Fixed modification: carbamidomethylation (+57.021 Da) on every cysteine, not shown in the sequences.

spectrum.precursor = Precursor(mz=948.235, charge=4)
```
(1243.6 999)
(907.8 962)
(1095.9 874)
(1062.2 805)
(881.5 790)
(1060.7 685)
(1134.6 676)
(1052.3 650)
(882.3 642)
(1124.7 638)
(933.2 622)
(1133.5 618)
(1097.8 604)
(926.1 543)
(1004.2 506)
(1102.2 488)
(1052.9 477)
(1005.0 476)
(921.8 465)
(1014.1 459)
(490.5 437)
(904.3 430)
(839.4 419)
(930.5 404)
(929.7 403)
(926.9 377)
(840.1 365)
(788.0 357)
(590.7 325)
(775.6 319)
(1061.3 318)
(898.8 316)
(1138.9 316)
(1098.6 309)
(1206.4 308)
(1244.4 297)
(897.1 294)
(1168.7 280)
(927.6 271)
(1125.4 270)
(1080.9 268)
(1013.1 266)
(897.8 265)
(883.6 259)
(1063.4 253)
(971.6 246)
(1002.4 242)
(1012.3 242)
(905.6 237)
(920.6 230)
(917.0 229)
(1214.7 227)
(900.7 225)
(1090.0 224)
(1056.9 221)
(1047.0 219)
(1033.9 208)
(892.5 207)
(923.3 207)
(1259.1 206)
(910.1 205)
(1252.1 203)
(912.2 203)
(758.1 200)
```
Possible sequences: unknown

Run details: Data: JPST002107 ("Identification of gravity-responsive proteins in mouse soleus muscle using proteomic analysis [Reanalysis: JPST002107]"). Sampled organism(s): Mus musculus. The sample: strain: C57BL/6J; material: soleus muscle; treatment: hindlimb unloading. Proteins were subjected to digestion with trypsin. The instrument in this experiment was LTQ Orbitrap Elite. Fragment masses are of low resolution, good to about 0.5 m/z.